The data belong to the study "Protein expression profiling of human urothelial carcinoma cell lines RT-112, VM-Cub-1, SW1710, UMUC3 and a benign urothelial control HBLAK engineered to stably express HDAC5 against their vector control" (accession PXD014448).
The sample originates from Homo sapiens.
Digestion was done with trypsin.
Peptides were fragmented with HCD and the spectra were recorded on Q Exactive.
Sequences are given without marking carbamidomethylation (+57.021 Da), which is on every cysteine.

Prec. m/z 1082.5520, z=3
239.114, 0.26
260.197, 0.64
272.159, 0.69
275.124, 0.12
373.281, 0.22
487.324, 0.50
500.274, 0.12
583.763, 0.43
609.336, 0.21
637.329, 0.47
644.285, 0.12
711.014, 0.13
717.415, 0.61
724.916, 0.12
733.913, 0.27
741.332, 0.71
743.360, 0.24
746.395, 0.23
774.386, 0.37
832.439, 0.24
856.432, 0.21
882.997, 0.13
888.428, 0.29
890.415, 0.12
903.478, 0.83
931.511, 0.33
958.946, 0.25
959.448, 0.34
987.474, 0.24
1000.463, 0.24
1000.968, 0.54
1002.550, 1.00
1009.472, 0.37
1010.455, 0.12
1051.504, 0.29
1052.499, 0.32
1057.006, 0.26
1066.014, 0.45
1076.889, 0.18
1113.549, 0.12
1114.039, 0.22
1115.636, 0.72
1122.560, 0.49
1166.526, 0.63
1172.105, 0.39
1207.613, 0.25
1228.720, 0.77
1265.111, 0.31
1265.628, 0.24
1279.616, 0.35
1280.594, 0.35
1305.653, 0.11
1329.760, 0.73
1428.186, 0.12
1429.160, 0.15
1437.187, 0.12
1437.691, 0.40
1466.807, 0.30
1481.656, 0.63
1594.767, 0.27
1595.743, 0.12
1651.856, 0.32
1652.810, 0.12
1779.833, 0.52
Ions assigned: 260.197 [y2 +LK], 373.281 [y3 +L], 487.324 [y4 +N], 717.415 [y6 +TE], 832.439 [y7 +D], 903.478 [y8 +A], 1002.550 [y9 +V], 1115.636 [y10 +I], 1228.720 [y11 +L], 1329.760 [y12 +T], 1466.807 [y13 +H], 733.913 [y13(2+)], 882.997 [y16(2+) +LGQ], 272.159 [b3 +TAV], 500.274 [b5 +ID], 637.329 [b6 +H], 774.386 [b7 +H], 888.428 [b8 +N], 1051.504 [b9 +Y], 1166.526 [b10 +D], 583.763 [b10(2+)], 1279.616 [b11 +I], 1481.656 [b13 +SD], 741.332 [b13(2+)], 1594.767 [b14 +L], 1779.833 [b16 +GQ], 890.415 [b16(2+)], 958.946 [b17(2+) +H], 1009.472 [b18(2+) +T], 1066.014 [b19(2+) +L], 1122.560 [b20(2+) +I], 1172.105 [b21(2+) +V], 1207.613 [b22(2+) +A], 1265.111 [b23(2+) +D], 1437.187 [b26(2+) +TEN], 724.916 [y13-H2O(2+)], 931.511 [y17-H2O(2+)], 1000.463 [b18-H2O(2+)], 1000.968 [b18-NH3(2+)], 1057.006 [b19-H2O(2+)], 1113.549 [b20-H2O(2+)], 1114.039 [b20-NH3(2+)], 1428.186 [b26-H2O(2+)], 609.336 [a6], 746.395 [a7], 1076.889 [prec-NH3(3+)], 239.114 [HT internal], 275.124 [HH internal], 959.448 [b17(2+)+i], 1052.499 [b9+i]
Rank 1: TAVIDHHNYDISDLGQHTLIVADTENLLK (firm, 99%)
Modified residues: none
Theoretical neutral mass: 3244.6364 Da
Precursor error: -0.7 ppm
Species: Homo sapiens
Measured neutral mass: 3244.634 Da
Residues the ladder does not order: T1-V3, I4-D5, S12-D13, G15-Q16, T24-E25, L28-K29